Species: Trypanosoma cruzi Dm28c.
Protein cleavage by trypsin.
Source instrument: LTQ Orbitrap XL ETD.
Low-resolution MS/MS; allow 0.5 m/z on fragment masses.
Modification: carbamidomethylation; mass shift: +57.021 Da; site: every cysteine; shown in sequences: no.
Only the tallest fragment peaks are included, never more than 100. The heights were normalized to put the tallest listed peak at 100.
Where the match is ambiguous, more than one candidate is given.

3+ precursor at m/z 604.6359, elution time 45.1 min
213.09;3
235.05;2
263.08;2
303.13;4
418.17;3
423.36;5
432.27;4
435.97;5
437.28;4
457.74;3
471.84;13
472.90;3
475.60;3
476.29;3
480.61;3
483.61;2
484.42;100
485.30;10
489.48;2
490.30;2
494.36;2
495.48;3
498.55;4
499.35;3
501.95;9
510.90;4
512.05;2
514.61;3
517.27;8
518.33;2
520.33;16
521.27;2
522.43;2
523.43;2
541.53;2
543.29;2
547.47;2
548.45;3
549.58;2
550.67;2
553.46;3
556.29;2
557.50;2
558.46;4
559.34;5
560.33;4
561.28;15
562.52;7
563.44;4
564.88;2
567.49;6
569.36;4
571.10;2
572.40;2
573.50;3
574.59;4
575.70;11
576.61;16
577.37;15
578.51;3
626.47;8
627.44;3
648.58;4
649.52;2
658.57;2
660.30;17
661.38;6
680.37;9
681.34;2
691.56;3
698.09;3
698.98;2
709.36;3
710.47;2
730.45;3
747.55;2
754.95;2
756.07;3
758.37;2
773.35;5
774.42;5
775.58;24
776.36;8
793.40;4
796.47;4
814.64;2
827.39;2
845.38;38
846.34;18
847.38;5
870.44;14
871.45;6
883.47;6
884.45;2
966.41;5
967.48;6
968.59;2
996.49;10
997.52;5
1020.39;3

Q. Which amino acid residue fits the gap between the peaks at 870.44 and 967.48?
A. Delta = 97.04; match: proline (P) (residue mass 97.05).

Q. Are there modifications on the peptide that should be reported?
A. No, there is none to report.

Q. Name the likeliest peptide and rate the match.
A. DFPREEAPPIVEEQR
Assignment confidence: high, 99%

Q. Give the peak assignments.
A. 484.42 (y8^2), 845.38 (b7), 775.58 (y13^2), 846.34 (b7 iso1), 660.30 (y5), 576.61 (b10^2), 561.28 (y4), 870.44 (y7), 471.84 (b8^2), 626.47 (b11^2), 517.27 (y13^3), 871.45 (y7 iso1), 967.48 (y8), 661.38 (y5 iso1), 773.35 (y6), 303.13 (y2), 432.27 (y3), 263.08 (b2), 235.05 (a2), 968.59 (y8 iso1)

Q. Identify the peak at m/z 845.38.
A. The identity of the m/z 845.38 peak is b7: the first 7 residues (DFPREEA), charge 1+.

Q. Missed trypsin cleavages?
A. 1 skipped, after R4.

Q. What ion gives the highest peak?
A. m/z 484.42 represents y8^2, namely the last 8 residues (PPIVEEQR), charge 2+.

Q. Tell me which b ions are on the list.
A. b2, b7, b8, b10 and b11.